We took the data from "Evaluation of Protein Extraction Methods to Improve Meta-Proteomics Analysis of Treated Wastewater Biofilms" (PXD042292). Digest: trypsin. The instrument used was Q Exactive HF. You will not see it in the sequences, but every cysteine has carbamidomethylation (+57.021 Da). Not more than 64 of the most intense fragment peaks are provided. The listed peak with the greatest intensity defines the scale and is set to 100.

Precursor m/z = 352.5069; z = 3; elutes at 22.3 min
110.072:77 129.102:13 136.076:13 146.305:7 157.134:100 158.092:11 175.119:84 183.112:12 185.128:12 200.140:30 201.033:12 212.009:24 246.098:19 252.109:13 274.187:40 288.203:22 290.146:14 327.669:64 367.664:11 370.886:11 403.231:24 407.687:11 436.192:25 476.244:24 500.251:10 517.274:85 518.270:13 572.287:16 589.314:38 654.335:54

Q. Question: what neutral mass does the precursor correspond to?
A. (m/z − 1.00728) × 3 = 1054.499 Da.

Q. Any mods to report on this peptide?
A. None.

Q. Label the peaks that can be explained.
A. 175.12 -> y1 | 290.15 -> y2 | 403.23 -> y3 | 517.27 -> y4 | 654.34 -> y5 | 327.67 -> y5++ | 407.69 -> y6++ | 436.19 -> y7++ | 185.13 -> b2 | 158.09 -> y1-NH3 | 500.25 -> y4-NH3 | 157.13 -> a2 | 252.11 -> internal-HN | 110.07 -> immonium H

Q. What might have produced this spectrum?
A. ALGCHNIDR
Confidence: 0.99

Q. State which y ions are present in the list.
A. y1, y2, y3, y4, y5, y6 and y7.

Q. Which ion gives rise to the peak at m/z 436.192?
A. It is y7++ at m/z 436.192: the last 7 residues (GCHNIDR), charge 2+.